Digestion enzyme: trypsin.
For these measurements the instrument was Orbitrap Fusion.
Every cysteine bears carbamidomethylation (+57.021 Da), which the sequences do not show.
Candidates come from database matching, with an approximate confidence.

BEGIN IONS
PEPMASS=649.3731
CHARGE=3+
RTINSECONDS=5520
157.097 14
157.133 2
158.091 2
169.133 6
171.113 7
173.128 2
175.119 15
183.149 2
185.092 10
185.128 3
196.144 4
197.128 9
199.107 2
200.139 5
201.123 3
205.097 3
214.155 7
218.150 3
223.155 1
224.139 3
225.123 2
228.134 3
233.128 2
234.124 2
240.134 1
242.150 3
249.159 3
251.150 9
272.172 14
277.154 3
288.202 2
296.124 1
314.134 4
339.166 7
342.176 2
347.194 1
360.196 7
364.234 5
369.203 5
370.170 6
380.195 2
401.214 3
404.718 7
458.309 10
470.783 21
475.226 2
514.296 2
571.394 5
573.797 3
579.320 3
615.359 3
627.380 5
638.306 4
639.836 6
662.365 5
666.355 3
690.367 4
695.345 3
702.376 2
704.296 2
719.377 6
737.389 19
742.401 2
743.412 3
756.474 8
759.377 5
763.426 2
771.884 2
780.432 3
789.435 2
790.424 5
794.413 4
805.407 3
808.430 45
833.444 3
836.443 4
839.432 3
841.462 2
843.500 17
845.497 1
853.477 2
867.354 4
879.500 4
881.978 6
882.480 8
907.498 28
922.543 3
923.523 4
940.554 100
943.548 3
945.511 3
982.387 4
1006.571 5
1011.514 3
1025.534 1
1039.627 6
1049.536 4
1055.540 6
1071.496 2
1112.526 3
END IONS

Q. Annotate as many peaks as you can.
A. y1 +R 175.119 | y2 +I 288.202 | y4 +GL 458.309 | y5 +I 571.394 | y7 +GQ 756.474 | y8 +S 843.500 | y9 +P 940.554 | y9^2+ 470.783 | y10 +V 1039.627 | y16^2+ 763.426 | b2 +IH 251.150 | b3 +I 364.234 | b6 +GGT 579.320 | b7 +S 666.355 | b8 +A 737.389 | b8^2+ 369.203 | b9 +A 808.430 | b9^2+ 404.718 | b10 +V 907.498 | b11 +V 1006.571 | y1-NH3 158.091 | y9-H2O 922.543 | y9-NH3 923.523 | b8-H2O 719.377 | b8-H2O^2+ 360.196 | b9-H2O 790.424 | a2 223.155 | a9 780.432 | a10 879.500 | int. PS-CO 157.097 | int. VP-CO 169.133 | int. IG 171.113 | int. PS 185.092 | int. VP 197.128 | int. IGG 228.134 | int. PSGQ 370.170

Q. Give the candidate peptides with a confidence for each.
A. IHIGGTSAAVVPSGQIGLIR
ID confidence: 0.90
Other candidates: nothing close
Looks chimeric with: QLDPTDLIEPR, 2+, precursor 648.84. Ions: b2 242.150 | y2 272.172 | y3 401.214 | y4 514.296 | y5 627.380 | y9 1055.540